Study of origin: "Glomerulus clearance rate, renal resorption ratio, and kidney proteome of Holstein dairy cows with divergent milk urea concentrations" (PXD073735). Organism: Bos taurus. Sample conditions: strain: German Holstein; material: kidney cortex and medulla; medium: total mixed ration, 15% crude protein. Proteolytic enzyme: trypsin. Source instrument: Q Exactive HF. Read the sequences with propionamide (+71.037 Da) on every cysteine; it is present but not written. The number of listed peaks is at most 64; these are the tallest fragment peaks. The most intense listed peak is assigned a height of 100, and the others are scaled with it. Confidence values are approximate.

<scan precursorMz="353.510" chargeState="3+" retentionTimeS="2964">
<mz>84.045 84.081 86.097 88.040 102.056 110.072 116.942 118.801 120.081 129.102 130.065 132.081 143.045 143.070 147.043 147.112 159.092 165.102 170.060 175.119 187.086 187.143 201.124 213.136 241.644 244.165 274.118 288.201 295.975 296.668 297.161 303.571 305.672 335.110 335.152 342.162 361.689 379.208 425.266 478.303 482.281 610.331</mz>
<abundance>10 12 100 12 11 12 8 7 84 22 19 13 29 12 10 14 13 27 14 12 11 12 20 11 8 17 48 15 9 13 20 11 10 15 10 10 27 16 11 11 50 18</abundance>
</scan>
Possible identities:
* DWFQGHLR (very high, 99%)
Molecular formula: C49H67N15O12
Bonds covered: 6 of 7
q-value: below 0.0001
Protein match: Myosis regulating glycosidase (MYORG, A0A3Q1LLJ8)
Position in protein: 482-489
Taxon: Bos taurus
Neutral mass: 1057.508 Da
Explained peaks: 84.045 Q-NH3 immonium; 86.097 L/I immonium; 88.040 a1; 110.072 H immonium; 120.081 F immonium; 159.092 W immonium; 175.119 y1; 213.136 y3^2; 241.644 y4^2; 274.118 a2; 288.201 y2; 297.161 y5-NH3^2; 305.672 y5^2; 379.208 y6^2; 425.266 y3; 482.281 y4; 610.331 y5